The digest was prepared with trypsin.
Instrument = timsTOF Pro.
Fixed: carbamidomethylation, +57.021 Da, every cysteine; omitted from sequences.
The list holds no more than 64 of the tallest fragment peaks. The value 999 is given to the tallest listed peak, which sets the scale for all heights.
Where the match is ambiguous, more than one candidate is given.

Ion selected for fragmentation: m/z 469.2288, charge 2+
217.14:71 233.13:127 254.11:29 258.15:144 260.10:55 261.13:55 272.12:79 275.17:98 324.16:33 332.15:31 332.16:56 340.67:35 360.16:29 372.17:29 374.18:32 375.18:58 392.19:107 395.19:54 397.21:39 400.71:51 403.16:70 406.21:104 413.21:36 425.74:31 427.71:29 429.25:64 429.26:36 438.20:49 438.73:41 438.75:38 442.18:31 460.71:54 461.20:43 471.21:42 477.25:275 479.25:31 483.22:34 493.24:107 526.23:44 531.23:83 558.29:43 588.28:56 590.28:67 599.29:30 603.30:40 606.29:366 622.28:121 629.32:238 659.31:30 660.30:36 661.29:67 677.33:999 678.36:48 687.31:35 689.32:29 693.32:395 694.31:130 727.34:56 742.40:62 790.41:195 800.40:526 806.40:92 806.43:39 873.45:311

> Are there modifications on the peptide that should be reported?
Yes, modified as follows: oxidation on M1.

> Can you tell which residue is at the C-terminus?
That is lysine (K).

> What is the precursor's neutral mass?
936.443 Da, calculated as (m/z − 1.00728) × 2.

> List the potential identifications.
{"M(+15.99)IAEAMQK": "99%"}

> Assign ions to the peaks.
233.13 is a2, 258.15 is y2-NH3, 260.10 is int MQ, 261.13 is b2, 272.12 is int AEA, 275.17 is y2, 332.16 is b3, 397.21 is b4-CH4SO, 403.16 is int AEAM, 406.21 is y3, 460.71 is parent-NH3²⁺, 461.20 is b4, 477.25 is y4, 588.28 is y5-H2O, 599.29 is b6-CH4SO, 606.29 is y5, 659.31 is y6-H2O, 660.30 is y6-NH3, 677.33 is y6, 727.34 is b7-CH4SO, 790.41 is y7

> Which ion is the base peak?
m/z 677.33 = y6; the last 6 residues (AEAMQK), charge 1+.

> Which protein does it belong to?
Chaperonin GroEL (groEL, P0CB35), residues 161 to 168.

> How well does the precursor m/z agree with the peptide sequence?
m/z (calc) = 469.2277; error = +2.3 ppm.

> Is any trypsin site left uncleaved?
No missed cleavages.